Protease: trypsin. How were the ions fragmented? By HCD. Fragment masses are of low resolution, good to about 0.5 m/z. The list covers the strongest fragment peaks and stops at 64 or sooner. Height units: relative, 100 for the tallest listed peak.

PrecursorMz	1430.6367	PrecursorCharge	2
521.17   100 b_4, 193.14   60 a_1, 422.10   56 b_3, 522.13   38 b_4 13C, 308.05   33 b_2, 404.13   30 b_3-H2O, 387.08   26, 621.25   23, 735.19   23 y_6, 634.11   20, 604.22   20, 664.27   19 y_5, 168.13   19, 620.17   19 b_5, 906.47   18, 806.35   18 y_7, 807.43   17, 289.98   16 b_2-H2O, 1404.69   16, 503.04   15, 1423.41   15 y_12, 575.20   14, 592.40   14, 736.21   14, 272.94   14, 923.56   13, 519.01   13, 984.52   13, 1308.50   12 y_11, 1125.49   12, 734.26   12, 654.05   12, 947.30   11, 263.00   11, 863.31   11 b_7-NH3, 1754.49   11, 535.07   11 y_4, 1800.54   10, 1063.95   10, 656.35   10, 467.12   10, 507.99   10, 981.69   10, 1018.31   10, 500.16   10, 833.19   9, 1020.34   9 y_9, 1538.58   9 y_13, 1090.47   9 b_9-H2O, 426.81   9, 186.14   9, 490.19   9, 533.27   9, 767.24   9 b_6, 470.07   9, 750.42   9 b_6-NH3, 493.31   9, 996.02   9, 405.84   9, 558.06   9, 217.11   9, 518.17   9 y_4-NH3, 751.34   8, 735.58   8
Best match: (cam)-YSNVVFLEVDVDDC(cam)QDVAAEC(cam)EVK
ID confidence: 75%
Competing matches: something unlisted [25%]
Observed mass: 2859.259 Da